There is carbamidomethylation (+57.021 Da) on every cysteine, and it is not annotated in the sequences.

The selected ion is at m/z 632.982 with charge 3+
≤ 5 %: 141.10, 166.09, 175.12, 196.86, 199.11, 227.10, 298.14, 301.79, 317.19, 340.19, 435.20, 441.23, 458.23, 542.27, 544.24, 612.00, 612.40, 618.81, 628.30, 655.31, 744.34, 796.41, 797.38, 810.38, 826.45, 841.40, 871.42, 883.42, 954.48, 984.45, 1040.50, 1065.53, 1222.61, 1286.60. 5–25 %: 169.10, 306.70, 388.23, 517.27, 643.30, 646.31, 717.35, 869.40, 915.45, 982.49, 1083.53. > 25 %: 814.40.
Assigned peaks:
y1: 175.12
y3: 317.19
y4: 388.23
y5: 517.27
y6: 646.31
y7: 717.35
y8: 814.40
y9: 915.45
y9++: 458.23
b5: 544.24
b6: 643.30
b8: 869.40
b8++: 435.20
b9: 982.49
b10: 1083.53
b10++: 542.27
y6-H2O: 628.30
y8-NH3: 797.38
y12-H2O++: 618.81
b10-H2O: 1065.53
a8: 841.40
a9: 954.48
int(PA-CO): 141.10
int(PA): 169.10
int(TP): 199.11
int(PE): 227.10
int(PAE): 298.14
int(PEL): 340.19
int(PELT): 441.23
Sequences that fit:
1) ADNKDVPELTPAEEAAAR | very high, 99%
Formula: C79H129N23O31
Monoisotopic mass: 1895.9225 Da
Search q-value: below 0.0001

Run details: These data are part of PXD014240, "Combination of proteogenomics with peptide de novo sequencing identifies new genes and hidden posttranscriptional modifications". The sample analysed here came from Sordaria macrospora. Recorded for this sample: strain: R19027 (wild type); genotype: wild type; genome: PRJNA391581; material: mycelium; time: 7 days; medium: BMM liquid medium; method: trypsin digestion, pH 8. Proteolytic enzyme: trypsin.